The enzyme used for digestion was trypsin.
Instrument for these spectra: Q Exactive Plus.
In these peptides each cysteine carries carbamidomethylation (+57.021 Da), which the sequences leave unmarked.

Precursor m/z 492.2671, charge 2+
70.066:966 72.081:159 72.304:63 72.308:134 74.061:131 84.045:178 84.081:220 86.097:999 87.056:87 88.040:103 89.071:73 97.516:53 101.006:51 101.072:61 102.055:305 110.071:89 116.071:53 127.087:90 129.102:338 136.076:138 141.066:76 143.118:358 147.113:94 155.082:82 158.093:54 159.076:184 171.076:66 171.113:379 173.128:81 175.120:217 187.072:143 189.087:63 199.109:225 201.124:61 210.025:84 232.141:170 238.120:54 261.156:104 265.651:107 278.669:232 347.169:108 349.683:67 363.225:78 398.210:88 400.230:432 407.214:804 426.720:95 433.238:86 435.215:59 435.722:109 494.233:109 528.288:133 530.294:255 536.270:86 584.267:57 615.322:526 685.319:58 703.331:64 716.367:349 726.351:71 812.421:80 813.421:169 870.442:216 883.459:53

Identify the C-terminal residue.
The residue is arginine (R).

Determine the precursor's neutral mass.
By the relation M = (m/z − 1.00728) × 2, M is 982.520 Da.

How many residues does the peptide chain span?
9 residues.

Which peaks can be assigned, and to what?
175.12 = y1 +R, 400.23 = y3 +PQ, 528.29 = y4 +Q, 615.32 = y5 +S, 716.37 = y6 +T, 813.42 = y7 +P, 407.21 = y7 2+, 870.44 = y8 +G, 435.72 = y8 2+, 171.11 = b2 +LG, 158.09 = y1-NH3, 349.68 = y6-H2O 2+, 398.21 = y7-H2O 2+, 426.72 = y8-H2O 2+, 143.12 = a2, 127.09 = int(GP-CO), 155.08 = int(GP), 171.08 = int(TS-H2O), 189.09 = int(TS), 199.11 = int(PT), 70.07 = P immonium, 74.06 = T immonium, 84.05 = Q-NH3 immonium, 86.10 = L/I immonium, 101.07 = Q immonium

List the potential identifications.
- LGPTSQPQR (prob. 0.99)

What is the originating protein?
Eukaryotic aspartyl protease family protein (MOJ9.20, F4K5B9), residues 276 to 284; the same sequence is also encoded elsewhere (other genes: 2).

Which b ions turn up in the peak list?
b2.